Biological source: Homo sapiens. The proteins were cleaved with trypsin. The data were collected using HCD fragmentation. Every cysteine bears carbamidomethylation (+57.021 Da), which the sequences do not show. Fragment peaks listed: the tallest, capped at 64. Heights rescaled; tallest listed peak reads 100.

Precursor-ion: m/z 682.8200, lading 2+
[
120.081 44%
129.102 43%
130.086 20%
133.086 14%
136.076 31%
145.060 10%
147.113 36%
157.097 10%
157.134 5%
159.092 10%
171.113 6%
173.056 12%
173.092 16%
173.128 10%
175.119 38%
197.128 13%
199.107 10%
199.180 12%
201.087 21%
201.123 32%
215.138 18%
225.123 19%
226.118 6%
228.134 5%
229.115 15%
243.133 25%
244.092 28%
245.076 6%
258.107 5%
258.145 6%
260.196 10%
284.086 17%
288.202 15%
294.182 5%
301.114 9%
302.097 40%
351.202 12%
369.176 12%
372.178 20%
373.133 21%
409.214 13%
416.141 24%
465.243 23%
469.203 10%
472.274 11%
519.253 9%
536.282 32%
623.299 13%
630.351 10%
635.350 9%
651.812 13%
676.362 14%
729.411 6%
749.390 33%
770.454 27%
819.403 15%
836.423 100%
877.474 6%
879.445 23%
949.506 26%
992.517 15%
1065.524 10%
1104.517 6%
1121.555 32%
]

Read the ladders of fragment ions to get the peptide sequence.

Precursor at m/z 682.8200 and 2+, hence neutral mass 1363.625 Da.

y series (read from the C-terminus; start 19.018, water plus a proton):
y1 147.113: +128.095 = K
y2 294.182: +147.069 = F
y3 351.202: +57.020 = G
y4 465.243: +114.041 = N
y5 536.282: +71.039 = A
y6 635.350: +99.068 = V
y7 749.390: +114.040 = N
y8 836.423: +87.033 = S
y9 949.506: +113.083 = L/I
y11 1121.555: +172.049 = a gap consistent with D + G
Interval from the last y ion to the full peptide (MH+): 243.08 = a gap consistent with D + Q, or E + N

The b ions, taken from the N-terminus, build up from a proton (1.007):
b2 244.092: +243.085 = a gap consistent with D + Q, or E + N, or G + W
b3 301.114: +57.022 = G
b4 416.141: +115.027 = D

The steps fix [gap 243.085]GDLSNVANGFK, where a mass stands for residues that they leave open. I and L are not distinguished.

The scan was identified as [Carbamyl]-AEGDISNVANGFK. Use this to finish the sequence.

243.085 Da is [Carbamyl]-AE, whose residues add up to 243.086.
Total: 1363.637 Da calculated, 1363.625 Da from the precursor.

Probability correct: 0.99
Peak annotations: 120.081 is F immonium | 129.102 is y1-H2O+ | 130.086 is y1-NH3+ | 147.113 is y1+ | 244.092 is b2+ | 284.086 is internal EGD-H2O | 294.182 is y2+ | 301.114 is b3+ | 302.097 is internal EGD | 351.202 is y3+ | 416.141 is b4+ | 465.243 is y4+ | 519.253 is y5-NH3+ | 536.282 is y5+ | 635.350 is y6+ | 749.390 is y7+ | 819.403 is y8-NH3+ | 836.423 is y8+ | 949.506 is y9+ | 1121.555 is y11+